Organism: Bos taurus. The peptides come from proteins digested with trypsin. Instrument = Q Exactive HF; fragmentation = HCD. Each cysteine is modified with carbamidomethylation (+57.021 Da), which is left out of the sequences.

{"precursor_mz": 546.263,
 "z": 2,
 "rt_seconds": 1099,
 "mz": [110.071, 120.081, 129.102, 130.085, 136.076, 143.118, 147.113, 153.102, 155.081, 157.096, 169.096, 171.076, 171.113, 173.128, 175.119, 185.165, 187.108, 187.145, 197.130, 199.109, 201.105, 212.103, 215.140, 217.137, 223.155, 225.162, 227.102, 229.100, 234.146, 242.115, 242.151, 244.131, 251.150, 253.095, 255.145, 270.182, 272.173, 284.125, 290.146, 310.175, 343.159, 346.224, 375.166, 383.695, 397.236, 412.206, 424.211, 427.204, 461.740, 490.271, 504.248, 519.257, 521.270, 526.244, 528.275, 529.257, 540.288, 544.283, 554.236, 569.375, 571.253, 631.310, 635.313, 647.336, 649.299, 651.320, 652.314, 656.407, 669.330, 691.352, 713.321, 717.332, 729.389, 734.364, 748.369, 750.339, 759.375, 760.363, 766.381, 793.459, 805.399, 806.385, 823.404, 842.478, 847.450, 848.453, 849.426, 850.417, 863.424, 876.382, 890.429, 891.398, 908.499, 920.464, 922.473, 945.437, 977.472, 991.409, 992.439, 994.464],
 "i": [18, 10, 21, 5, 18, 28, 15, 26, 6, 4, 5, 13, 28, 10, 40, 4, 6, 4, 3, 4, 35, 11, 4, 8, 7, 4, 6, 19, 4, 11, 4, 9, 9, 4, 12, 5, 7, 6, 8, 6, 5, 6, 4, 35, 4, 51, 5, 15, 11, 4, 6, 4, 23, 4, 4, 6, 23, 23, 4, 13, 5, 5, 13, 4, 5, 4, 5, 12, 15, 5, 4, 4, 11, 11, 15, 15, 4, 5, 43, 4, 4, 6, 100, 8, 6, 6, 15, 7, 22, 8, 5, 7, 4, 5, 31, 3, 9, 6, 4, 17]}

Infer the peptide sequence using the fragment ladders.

Neutral mass 1090.511 Da (precursor m/z 546.263, 2+).

y ions, from the C-terminus, starting at water plus a proton (19.018):
y1 147.113: +128.095 = K
y2 310.175: +163.062 = Y
y4 521.270: +211.095 = possibly N + P (order not shown)
y5 635.313: +114.043 = N
y6 750.339: +115.026 = D
y7 863.424: +113.085 = L/I
y8 994.464: +131.040 = M
Gap between the last y ion and the whole peptide (MH+): 97.05 = P

b-ion ladder, read starting at the N-terminus, from a single proton (1.007):
b2 229.100: +228.093 = possibly D + L/I, or E + V, or M + P, or N + N (order not shown)
b(n) 571.253: +342.153 = a stretch that the mass alone does not identify

Result: PMLDN{211.095}YK, incomplete where a mass is shown. L is written for L/I.

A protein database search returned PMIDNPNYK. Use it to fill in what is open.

PN weighs 211.096, for the gap of 211.095.
Total: 1090.512 Da calculated, 1090.511 Da from the precursor.

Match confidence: very strong, 99%
Labelled peaks:
y1-H2O 129.10
y1-NH3 130.09
imm(Y) 136.08
y1 147.11
a2 201.11
b2 229.10
y2 310.18
y4-NH3 504.25
y4 521.27
b5 571.25
y5 635.31
y6 750.34
y7 863.42
y8 994.46